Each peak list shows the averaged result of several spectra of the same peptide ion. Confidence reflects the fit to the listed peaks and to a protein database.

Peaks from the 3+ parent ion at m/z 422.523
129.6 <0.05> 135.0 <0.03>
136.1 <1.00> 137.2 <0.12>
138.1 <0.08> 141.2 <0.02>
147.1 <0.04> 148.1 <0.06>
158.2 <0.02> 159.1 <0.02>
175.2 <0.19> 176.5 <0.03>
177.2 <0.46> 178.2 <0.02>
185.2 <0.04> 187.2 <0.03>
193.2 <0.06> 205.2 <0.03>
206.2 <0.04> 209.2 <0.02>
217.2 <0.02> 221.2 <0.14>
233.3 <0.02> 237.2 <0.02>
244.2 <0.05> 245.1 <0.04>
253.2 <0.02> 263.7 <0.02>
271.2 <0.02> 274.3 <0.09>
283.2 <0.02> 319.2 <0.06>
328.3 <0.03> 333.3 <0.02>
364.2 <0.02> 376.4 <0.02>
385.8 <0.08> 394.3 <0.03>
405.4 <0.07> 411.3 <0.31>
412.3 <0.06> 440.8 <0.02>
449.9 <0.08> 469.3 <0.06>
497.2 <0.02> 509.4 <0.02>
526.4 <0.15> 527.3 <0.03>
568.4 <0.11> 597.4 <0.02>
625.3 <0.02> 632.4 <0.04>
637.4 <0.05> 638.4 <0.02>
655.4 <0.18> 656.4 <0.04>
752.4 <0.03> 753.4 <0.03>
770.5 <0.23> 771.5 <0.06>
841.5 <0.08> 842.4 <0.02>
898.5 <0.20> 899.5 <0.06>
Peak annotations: 175.2 -> y1; 274.3 -> y2; 411.3 -> y3; 526.4 -> y4; 655.4 -> y5; 328.3 -> y5++; 770.5 -> y6; 385.8 -> y6++; 841.5 -> y7; 898.5 -> y8; 449.9 -> y8++; 205.2 -> b2; 158.2 -> y1-NH3; 394.3 -> y3-NH3; 509.4 -> y4-NH3; 752.4 -> y6-H2O; 187.2 -> b2-H2O; 177.2 -> a2; 136.1 -> immonium Y; 527.3 -> y4 isotope; 656.4 -> y5 isotope; 771.5 -> y6 isotope; 842.4 -> y7 isotope; 899.5 -> y8 isotope
Best match: GFYGADEDHVR (99%)
PTMs: none
Molecular formula: C55H76N16O19
Intensity explained: 68%
Bonds covered: 9 of 10

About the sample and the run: The sample is from Zea mays. Tandem mass spectra were obtained by HCD. Fragments were measured at unit resolution, so match them within 0.5 m/z.